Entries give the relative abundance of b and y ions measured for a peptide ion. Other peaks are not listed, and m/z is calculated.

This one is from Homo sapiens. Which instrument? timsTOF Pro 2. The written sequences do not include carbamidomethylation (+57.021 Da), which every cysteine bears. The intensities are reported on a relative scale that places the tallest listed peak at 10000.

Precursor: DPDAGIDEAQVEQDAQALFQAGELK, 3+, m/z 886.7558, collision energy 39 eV
260.197 [4412] y2
399.151 [7280] b4
446.261 [8311] y4
517.298 [1544] y5
552.806 [2133] y10²⁺
569.257 [5513] b6
645.357 [1912] y6
645.838 [10000] y12²⁺
684.284 [4338] b7
792.425 [2500] y7
813.326 [4043] b8
884.363 [1396] b9
905.509 [4338] y8
976.546 [3604] y9
1012.422 [4558] b10
1111.490 [3235] b11
1175.642 [3235] y11
1223.590 [3235] y23²⁺
1240.533 [2133] b12
1646.838 [1838] y15

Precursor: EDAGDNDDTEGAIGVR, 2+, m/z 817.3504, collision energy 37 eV
331.209 [7715] y3
515.330 [10000] y5
572.352 [7334] y6
701.394 [2190] y7
802.442 [3618] y8
832.259 [8286] b8
917.469 [4951] y9
1032.496 [3047] y10
1146.539 [2952] y11
1190.408 [6763] b12
1261.566 [3333] y12
1318.587 [3047] y13

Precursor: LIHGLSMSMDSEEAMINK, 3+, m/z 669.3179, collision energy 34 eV
261.156 [719] y2
364.234 [4182] b3
374.240 [2157] y3
420.226 [4509] b8²⁺
421.256 [9346] b4
505.280 [3660] y4
534.340 [5034] b5
543.260 [5161] b10²⁺
576.317 [5034] y5
586.776 [3203] b11²⁺
621.372 [4902] b6
651.297 [10000] b12²⁺
705.360 [9150] y6
751.337 [5098] b14²⁺
752.412 [8955] b7
834.403 [2157] y7
839.444 [3333] b8
921.435 [3269] y8
970.485 [3269] b9
1036.462 [5884] y9
1085.512 [3987] b10
1167.502 [2942] y10
1172.544 [3137] b11
1254.534 [3005] y11
1301.586 [1503] b12

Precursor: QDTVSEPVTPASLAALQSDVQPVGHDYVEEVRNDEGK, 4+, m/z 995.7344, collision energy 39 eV
244.093 [3628] b2
345.140 [5405] b3
444.209 [2742] b4
660.284 [3628] b6
856.405 [6050] b8
957.452 [2500] b9
985.964 [7905] y17²⁺
1035.498 [4033] y18²⁺
1136.527 [10000] y20²⁺
1174.570 [5161] y10
1200.557 [5000] y21²⁺
1212.574 [6128] b12

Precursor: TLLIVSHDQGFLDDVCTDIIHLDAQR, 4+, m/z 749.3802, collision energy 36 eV
215.139 [9287] b2
303.178 [3979] y2
441.307 [6733] b4
489.242 [6123] y4
540.793 [6528] y9²⁺
591.317 [8877] y10²⁺
602.326 [5103] y5
662.867 [919] b12²⁺
671.333 [6836] y11²⁺
739.385 [7651] y6
777.894 [10000] b14²⁺
835.894 [4490] y14²⁺
852.469 [2449] y7
879.493 [3877] b8
965.553 [3164] y8
1181.627 [4490] y10
1211.642 [3469] b11
1324.726 [1021] b12
1341.658 [6733] y11

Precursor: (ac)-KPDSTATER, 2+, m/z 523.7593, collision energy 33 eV
383.193 [4666] b3
405.209 [9199] y3
470.225 [10000] b4
577.294 [5732] y5
664.326 [6533] y6

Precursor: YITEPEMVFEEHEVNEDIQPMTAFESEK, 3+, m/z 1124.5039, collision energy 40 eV
378.202 [10000] b3
492.230 [4067] y4
507.245 [8223] b4
584.271 [9150] y10²⁺
604.298 [4321] b5
639.298 [763] y5
710.336 [932] y6
811.383 [3728] y7
988.933 [3306] b16²⁺
1039.476 [3982] y9
1046.446 [3645] b17²⁺
1102.988 [3306] b18²⁺
1167.018 [2881] b19²⁺
1167.535 [6270] y10
1215.544 [5591] b20²⁺
1320.086 [2795] y22²⁺
1433.133 [4746] y24²⁺
1505.162 [2966] b25²⁺
1548.178 [4321] y26²⁺
1548.678 [6694] b26²⁺

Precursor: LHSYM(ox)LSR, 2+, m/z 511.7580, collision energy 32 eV
251.150 [10000] b2
375.235 [9341] y3
685.334 [4724] y5
761.365 [6045] b6
772.366 [2087] y6
848.397 [5273] b7
909.425 [9009] y7

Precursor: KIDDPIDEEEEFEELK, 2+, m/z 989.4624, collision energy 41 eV
357.213 [8706] b3
472.240 [10000] b4
518.282 [7295] y4
665.350 [6001] y5
682.377 [7178] b6
797.404 [7881] b7
926.447 [6118] b8

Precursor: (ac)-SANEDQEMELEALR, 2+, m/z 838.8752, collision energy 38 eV
288.203 [6377] y2
315.130 [2362] b3
359.240 [2520] y3
444.173 [5435] b4
488.283 [4409] y4
559.199 [6616] b5
601.367 [6299] y5
687.258 [6772] b6
730.409 [7480] y6
816.301 [5117] b7
861.450 [5903] y7
947.341 [1812] b8
990.492 [3857] y8
1076.384 [2913] b9
1118.551 [5195] y9
1189.468 [10000] b10
1233.578 [1575] y10
1362.621 [2834] y11

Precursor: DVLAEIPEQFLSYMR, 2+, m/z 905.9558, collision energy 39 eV
215.103 [3901] b2
399.224 [8535] b4
528.266 [7075] b5
641.350 [1219] b6
669.339 [5610] y5
1170.561 [10000] y9